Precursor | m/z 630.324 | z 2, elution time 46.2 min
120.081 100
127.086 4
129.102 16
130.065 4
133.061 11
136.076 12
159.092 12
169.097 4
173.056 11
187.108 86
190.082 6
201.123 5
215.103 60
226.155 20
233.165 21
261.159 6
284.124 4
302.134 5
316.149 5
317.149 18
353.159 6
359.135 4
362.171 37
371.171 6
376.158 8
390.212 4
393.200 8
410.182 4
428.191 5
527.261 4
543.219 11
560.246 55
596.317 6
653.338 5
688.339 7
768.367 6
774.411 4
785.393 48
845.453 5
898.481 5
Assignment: DVFLPKPSWGN, 0.99
Mods: none
Elemental formula: C60H86N14O16
Matched intensity: 85%
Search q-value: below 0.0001
Species: Mus musculus
Neutral mass: 1258.633 Da
Cleavage: one end was not made by the enzyme
Fragment annotation:
120.081  immonium F
133.061  y1
159.092  immonium W
173.056  y2-17
187.108  a2
190.082  y2
215.103  b2
226.155  internal-PK
233.165  internal-FL-28
261.159  internal-FL
353.159  internal-PSW-18
359.135  y3-17
362.171  b3
371.171  internal-PSW
376.158  y3
393.200  y7(2+)
428.191  internal-PSWG
543.219  y5-17
560.246  y5
596.317  internal-PKPSW
653.338  internal-PKPSWG
688.339  y6
768.367  y7-17
785.393  y7
898.481  y8

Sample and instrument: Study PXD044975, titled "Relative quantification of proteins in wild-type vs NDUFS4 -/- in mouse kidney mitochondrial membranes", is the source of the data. Organism(s): Mus musculus. Experimental condition: material: kidney mitochondrial membranes; genotype: wild type; health: healthy; time: age 4-5 weeks. Enzyme: trypsin. Mass spectrometer: Q Exactive HF. Fragmentation method: HCD.